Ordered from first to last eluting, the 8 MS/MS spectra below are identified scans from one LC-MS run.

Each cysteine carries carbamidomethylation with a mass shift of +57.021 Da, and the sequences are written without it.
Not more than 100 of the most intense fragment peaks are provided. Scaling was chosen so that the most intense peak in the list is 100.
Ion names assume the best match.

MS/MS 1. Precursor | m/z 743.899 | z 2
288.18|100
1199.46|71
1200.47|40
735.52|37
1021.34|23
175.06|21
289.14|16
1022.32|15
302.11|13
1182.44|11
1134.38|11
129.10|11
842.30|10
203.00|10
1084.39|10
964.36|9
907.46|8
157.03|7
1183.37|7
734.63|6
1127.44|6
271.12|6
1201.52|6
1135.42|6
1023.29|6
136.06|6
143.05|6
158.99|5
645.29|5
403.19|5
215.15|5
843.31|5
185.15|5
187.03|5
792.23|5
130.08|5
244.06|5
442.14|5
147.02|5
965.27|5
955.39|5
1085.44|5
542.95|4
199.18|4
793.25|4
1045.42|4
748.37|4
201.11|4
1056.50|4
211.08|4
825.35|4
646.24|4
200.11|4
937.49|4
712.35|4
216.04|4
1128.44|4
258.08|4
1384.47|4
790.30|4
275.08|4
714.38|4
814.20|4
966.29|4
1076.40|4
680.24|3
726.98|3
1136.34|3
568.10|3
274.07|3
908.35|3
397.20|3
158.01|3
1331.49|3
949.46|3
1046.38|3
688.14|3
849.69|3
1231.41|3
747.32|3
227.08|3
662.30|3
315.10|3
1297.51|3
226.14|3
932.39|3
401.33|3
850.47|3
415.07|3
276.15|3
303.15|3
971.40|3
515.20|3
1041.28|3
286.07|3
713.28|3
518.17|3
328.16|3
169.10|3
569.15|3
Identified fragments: 129.10 is a1, 157.03 is y1-H2O, 175.06 is y1, 271.12 is y2-NH3, 288.18 is y2, 403.19 is y3, 442.14 is b4, 645.29 is y5, 825.35 is b8-NH3, 842.30 is b8, 843.31 is b8+i, 932.39 is y8, 937.49 is b9-H2O, 955.39 is b9, 1045.42 is y9, 1046.38 is y9+i, 1056.50 is a10, 1084.39 is b10, 1085.44 is b10+i, 1182.44 is b11-NH3, 1183.37 is b11-NH3+i, 1199.46 is b11, 1200.47 is b11+i
Proposed sequence: RVGELSAELEDLR
Estimated confidence: almost certain, 99%
Precursor neutral mass: 1485.783 Da

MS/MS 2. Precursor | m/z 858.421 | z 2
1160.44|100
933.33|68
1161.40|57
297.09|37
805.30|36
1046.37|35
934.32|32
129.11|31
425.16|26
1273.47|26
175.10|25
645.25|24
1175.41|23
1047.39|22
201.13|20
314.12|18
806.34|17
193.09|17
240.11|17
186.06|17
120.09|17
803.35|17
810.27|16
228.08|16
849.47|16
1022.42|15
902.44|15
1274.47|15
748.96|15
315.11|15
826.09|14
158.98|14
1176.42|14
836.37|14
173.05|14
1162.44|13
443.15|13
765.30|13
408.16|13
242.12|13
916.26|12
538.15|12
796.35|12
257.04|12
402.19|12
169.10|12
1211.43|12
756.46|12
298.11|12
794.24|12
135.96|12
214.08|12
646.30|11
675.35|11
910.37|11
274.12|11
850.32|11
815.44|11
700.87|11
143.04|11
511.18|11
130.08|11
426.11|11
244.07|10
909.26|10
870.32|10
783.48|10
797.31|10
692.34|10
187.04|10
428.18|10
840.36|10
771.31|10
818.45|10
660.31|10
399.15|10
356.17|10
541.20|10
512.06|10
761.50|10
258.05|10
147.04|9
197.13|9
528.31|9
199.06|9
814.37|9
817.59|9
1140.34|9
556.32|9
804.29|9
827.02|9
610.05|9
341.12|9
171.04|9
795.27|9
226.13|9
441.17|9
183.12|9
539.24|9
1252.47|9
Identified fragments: 175.10 is y1, 257.04 is y2-NH3, 274.12 is y2, 297.09 is b3-H2O, 402.19 is y3, 425.16 is b4-H2O, 443.15 is b4, 538.15 is b5-H2O, 556.32 is b5, 645.25 is y5, 646.30 is y5+i, 765.30 is b7-H2O or y12²⁺, 805.30 is y6, 806.34 is y6+i, 849.47 is p-H2O²⁺, 933.33 is y7, 934.32 is y7+i, 1046.37 is y8, 1047.39 is y8+i, 1160.44 is y9, 1161.40 is y9+i, 1273.47 is y10, 1274.47 is y10+i
Proposed sequence: EGQQINIQCGWQVR
Estimated confidence: almost certain, 99%
Protein: Tetraspanin (A0A913XAW4) | Residues: 185-198 | Precursor neutral mass: 1714.827 Da

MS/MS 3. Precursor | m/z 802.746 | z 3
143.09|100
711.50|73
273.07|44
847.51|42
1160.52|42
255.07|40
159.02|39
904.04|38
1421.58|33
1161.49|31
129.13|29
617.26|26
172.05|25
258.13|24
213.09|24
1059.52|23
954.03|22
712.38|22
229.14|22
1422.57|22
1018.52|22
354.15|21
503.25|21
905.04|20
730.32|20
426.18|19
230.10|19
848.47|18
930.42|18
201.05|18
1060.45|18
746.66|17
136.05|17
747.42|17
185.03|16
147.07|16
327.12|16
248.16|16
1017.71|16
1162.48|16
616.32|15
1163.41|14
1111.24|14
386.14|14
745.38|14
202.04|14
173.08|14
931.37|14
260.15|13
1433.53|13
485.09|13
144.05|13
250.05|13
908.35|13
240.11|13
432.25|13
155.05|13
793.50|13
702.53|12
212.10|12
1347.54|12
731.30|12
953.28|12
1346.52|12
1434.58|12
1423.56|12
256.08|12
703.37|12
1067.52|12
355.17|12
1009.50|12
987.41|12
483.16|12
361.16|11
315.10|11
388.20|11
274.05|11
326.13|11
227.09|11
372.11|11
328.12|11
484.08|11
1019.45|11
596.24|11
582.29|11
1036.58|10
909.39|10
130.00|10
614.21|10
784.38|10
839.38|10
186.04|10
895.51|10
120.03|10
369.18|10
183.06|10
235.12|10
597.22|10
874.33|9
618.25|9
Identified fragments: 136.05 is immonium Y, 147.07 is y1, 172.05 is b2, 255.07 is b3-H2O, 260.15 is y2, 273.07 is b3, 354.15 is b4-H2O, 372.11 is b4, 388.20 is y3, 483.16 is b5-H2O, 503.25 is y4, 582.29 is b6-H2O, 616.32 is y5, 711.50 is y12²⁺, 745.38 is y6, 847.51 is y15²⁺, 904.04 is y16²⁺, 908.35 is y7, 1036.58 is y8, 1067.52 is y19²⁺, 1421.58 is y12, 1422.57 is y12+i
Proposed sequence: GNTVEVLSNAPSSNQYELDKLK
Estimated confidence: almost certain, 99%
Protein: Uncharacterized protein (A0A913XQA7) | Residues: 1669-1690 | Precursor neutral mass: 2405.216 Da

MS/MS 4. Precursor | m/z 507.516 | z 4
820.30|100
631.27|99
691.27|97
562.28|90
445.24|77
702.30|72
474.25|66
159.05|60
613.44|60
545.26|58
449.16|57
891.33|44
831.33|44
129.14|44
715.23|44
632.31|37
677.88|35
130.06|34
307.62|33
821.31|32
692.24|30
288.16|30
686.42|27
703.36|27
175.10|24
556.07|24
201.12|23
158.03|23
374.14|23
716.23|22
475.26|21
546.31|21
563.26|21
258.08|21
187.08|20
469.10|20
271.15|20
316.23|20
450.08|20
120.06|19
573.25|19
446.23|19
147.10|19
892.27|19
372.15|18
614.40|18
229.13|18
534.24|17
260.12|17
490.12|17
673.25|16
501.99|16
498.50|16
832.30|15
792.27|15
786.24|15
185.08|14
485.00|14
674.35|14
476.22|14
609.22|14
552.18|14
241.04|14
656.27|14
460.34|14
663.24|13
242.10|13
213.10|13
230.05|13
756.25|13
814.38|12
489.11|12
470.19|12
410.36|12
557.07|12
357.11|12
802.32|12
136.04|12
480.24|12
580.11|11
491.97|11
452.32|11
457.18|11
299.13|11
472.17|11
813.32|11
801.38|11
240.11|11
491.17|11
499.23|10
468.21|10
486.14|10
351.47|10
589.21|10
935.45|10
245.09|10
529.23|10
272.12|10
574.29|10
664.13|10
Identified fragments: 120.06 is immonium F, 159.05 is immonium W, 175.10 is y1, 288.16 is y2, 474.25 is y3, 475.26 is y3+i, 545.26 is y4, 546.31 is y4+i, 556.07 is b9²⁺, 573.25 is y9²⁺, 613.44 is b10²⁺, 631.27 is y10²⁺, 673.25 is y5, 677.88 is b11²⁺, 802.32 is y6
Proposed sequence: LKQFLHDVEDEQAWIR
Estimated confidence: almost certain, 99%
Protein: Spectrin alpha chain (A0A913XIN2) | Residues: 789-804 | Precursor neutral mass: 2026.035 Da

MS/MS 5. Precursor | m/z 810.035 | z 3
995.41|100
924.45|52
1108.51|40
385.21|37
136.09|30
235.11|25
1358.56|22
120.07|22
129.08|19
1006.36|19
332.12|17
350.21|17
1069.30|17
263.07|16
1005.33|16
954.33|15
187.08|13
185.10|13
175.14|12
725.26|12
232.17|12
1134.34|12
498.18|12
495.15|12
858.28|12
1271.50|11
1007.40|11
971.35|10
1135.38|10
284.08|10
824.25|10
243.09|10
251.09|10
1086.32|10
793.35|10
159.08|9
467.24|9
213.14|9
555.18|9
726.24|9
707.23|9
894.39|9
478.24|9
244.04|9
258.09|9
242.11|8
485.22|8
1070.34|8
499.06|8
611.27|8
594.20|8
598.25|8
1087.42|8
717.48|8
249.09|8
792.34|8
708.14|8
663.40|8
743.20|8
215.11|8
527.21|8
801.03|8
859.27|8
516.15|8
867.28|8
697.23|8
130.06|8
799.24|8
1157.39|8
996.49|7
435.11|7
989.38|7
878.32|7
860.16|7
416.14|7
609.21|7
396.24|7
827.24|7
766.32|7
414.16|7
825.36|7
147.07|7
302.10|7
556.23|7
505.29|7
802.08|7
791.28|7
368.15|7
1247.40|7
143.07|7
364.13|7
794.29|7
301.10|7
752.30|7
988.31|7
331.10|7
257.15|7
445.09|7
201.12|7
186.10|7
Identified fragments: 120.07 is immonium F, 175.14 is y1, 215.11 is y2-NH3, 232.17 is y2, 242.11 is b2, 331.10 is y3, 478.24 is y4, 498.18 is b5, 594.20 is b6-NH3, 611.27 is b6, 707.23 is y6, 827.24 is b8, 867.28 is y7, 954.33 is y8, 1069.30 is y9, 1070.34 is y9+i
Proposed sequence: LQNAAIESQEFQDSCNDFVGR
Estimated confidence: highly likely, 90%
Protein: Dystonin-like (A0A913WYD5) | Residues: 4464-4484 | Precursor neutral mass: 2427.083 Da

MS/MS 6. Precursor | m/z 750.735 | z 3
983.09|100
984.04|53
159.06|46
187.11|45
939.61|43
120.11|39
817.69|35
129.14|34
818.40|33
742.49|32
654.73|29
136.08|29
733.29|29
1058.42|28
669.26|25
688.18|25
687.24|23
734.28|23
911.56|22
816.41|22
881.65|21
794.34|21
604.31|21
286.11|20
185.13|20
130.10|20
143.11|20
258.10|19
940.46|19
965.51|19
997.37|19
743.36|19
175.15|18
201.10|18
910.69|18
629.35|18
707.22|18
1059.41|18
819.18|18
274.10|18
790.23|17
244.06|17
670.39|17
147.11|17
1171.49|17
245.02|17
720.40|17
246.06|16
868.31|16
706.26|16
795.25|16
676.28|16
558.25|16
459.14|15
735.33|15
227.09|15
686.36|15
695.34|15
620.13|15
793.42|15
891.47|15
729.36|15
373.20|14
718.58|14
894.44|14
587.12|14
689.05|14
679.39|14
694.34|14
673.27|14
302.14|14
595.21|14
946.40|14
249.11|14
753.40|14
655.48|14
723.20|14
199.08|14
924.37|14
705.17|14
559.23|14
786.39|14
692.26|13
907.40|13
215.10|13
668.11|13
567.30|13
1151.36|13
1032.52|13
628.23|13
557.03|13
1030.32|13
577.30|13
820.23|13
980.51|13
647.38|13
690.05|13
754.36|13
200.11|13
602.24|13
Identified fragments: 159.06 is immonium W, 175.15 is y1, 187.11 is b2, 258.10 is a3 or y2-H2O, 286.11 is b3, 373.20 is b4, 604.31 is y5, 654.73 is y11²⁺, 673.27 is b7, 816.41 is y7, 817.69 is y15²⁺, 924.37 is b10-H2O, 939.61 is y17²⁺, 983.09 is y18²⁺, 1032.52 is y19²⁺
Proposed sequence: DAVSGWGAVVHIIEPDKVTTR
Estimated confidence: almost certain, 99%
Protein: Proteasome subunit beta (A0A913XKY2) | Residues: 178-198 | Precursor neutral mass: 2249.183 Da

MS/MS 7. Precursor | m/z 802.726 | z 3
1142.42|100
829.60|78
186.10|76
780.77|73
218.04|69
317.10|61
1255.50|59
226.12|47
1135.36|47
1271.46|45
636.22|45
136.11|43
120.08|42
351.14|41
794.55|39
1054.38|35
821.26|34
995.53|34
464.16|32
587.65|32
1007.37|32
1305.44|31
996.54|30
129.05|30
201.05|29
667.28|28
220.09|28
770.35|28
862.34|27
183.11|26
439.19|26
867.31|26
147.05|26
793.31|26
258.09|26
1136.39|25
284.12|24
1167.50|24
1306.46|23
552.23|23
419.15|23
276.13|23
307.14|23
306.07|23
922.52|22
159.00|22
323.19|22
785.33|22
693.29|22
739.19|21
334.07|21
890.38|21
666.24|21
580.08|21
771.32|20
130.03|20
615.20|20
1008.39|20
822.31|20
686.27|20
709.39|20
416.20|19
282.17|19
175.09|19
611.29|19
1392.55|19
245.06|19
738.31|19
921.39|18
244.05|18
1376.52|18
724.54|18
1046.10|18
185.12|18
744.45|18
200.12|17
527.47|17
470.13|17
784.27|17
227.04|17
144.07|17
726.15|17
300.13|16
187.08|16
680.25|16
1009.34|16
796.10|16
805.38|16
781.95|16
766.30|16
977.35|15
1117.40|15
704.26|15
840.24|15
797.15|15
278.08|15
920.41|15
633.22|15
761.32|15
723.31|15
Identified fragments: 120.08 is immonium F, 129.05 is y1-H2O, 136.11 is immonium Y, 147.05 is y1, 159.00 is immonium W, 218.04 is b2, 284.12 is y2, 317.10 is b3 or y4²⁺, 416.20 is b4, 470.13 is y3, 615.20 is y4-H2O or y18³⁺, 633.22 is y4, 636.22 is b13²⁺, 686.27 is y5-H2O, 704.26 is y5, 724.54 is y14²⁺ or y21-H2O³⁺, 780.77 is y15²⁺, 805.38 is y6, 829.60 is y16²⁺, 862.34 is y7, 922.52 is y18²⁺, 977.35 is y8, 1117.40 is y10-H2O, 1135.36 is y10, 1136.39 is y10+i, 1271.46 is b13, 1305.44 is y12, 1306.46 is y12+i, 1376.52 is y13
Proposed sequence: GCVVFGEPIAAGLGTDGTAYWHK
Estimated confidence: almost certain, 99%
Protein: dihydropyrimidinase (A0A913XQN8) | Residues: 265-287 | Precursor neutral mass: 2405.156 Da

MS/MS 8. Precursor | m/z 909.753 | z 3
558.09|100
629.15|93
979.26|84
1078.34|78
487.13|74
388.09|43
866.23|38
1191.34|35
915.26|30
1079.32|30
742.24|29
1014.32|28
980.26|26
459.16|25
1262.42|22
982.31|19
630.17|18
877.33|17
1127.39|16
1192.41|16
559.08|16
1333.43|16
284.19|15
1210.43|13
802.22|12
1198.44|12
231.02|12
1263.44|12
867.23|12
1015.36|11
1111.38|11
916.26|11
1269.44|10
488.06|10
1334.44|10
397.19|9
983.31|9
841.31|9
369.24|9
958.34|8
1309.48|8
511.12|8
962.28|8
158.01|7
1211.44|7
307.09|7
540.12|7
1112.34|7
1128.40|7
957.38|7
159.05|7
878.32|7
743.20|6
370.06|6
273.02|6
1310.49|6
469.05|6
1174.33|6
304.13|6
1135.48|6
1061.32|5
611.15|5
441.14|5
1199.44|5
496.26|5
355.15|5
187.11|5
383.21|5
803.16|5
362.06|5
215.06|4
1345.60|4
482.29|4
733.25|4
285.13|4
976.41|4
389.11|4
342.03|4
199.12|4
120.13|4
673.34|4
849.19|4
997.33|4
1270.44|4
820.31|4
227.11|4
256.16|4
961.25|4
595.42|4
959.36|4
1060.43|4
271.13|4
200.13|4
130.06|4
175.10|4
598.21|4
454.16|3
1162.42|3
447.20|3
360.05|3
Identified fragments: 120.13 is immonium F, 175.10 is y1, 187.11 is a2, 215.06 is b2, 304.13 is y2, 362.06 is b3, 733.25 is y7, 802.22 is y8-H2O, 803.16 is y8-H2O+i, 820.31 is y8, 877.33 is y9, 878.32 is y9+i, 958.34 is y10-H2O, 959.36 is y10-H2O+i, 1127.39 is y20²⁺, 1162.42 is y11
Proposed sequence: DVFILSTDDHCYVWVGSGASVDER
Estimated confidence: highly likely, 90%
Precursor neutral mass: 2726.237 Da

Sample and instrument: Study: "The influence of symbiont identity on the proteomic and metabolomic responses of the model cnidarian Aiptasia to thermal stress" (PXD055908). Source species: Exaiptasia diaphana. Sample details: material: host tissue fraction (symbionts removed). Proteolytic enzyme: trypsin. The measurements used Orbitrap Fusion Lumos as the mass spectrometer and HCD for fragmentation. Fragments were measured at unit resolution, so match them within 0.5 m/z.